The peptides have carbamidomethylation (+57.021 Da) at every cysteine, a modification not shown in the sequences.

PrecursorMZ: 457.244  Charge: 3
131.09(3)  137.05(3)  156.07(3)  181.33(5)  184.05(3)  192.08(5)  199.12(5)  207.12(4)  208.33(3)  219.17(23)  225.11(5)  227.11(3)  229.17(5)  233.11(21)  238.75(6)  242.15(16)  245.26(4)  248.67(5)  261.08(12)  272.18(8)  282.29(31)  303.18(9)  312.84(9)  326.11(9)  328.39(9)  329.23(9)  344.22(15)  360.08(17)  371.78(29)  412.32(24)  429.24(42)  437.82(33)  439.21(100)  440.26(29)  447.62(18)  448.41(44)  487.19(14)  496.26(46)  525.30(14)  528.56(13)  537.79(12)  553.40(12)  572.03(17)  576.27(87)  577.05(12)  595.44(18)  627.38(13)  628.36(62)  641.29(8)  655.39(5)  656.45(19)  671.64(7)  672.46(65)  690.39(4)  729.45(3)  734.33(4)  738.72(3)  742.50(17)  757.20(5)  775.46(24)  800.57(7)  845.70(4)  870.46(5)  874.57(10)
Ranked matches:
1) SMPQALFVVDPR(+10) - 0.99
Molecular formula: C55[13C]6H98N12[15N]4O17S
Theoretical neutral mass: 1368.7099 Da
Intensity explained: 36%
Cleavages seen: 5 of 11
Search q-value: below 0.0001
Source protein: Small ribosomal subunit protein uS2 (rpsB, A6QGF6)
Position in protein: 156-167
Organism: Staphylococcus aureus
Observed mass: 1368.710 Da
Ion assignments: b(2)+ = 219.17, y(4)++ = 248.67, y(2)+ = 282.29, y(6)++ = 371.78, b(8)++ = 437.82, y(4)+ = 496.26, y(10)++ = 576.27, y(5)+ = 595.44, b(6)+ = 628.36, y(6)+ = 742.50, b(7)+ = 775.46, b(8)+ = 874.57

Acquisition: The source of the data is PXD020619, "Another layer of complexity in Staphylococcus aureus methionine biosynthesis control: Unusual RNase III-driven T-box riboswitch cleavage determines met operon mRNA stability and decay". The sample comes from Staphylococcus aureus subsp. aureus str. Newman. Conditions of this sample: strain: Newman; material: cells; medium: chemically defined medium without methionine; treatment: methionine addition after methionine deprivation; dose: 10 mM methionine. Peptides were produced with trypsin as the protease. Fragment tolerance: 0.5 m/z.